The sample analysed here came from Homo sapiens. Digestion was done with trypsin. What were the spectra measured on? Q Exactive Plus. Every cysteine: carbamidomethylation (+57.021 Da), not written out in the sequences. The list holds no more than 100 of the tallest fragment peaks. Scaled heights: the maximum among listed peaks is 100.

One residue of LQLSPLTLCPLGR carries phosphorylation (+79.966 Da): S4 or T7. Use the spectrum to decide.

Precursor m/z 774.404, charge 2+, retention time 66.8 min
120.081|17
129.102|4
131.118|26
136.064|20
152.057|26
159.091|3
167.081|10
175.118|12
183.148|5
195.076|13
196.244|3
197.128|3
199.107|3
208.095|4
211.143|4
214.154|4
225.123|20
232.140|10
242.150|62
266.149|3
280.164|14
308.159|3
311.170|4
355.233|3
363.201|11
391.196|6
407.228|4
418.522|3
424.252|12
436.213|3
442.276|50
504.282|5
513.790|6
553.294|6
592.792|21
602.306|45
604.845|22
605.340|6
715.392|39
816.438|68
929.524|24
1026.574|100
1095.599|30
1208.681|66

The site is S4: LQLS(+79.97)PLTLCPLGR. y7 at 816.438, y8 at 929.524 and y9 at 1026.574 can be explained by S4 but not by T7.

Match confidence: almost certain, 99%
Ions assigned:
175.118 y1
183.148 internal PL-CO
211.143 internal PL
214.154 a2
225.123 b2-NH3
232.140 y2
242.150 b2
355.233 b3
424.252 b4-H3PO4
442.276 y4
513.790 y9++
602.306 y5
604.845 y11-H3PO4++
715.392 y6
816.438 y7
929.524 y8
1026.574 y9
1095.599 y10-H3PO4
1208.681 y11-H3PO4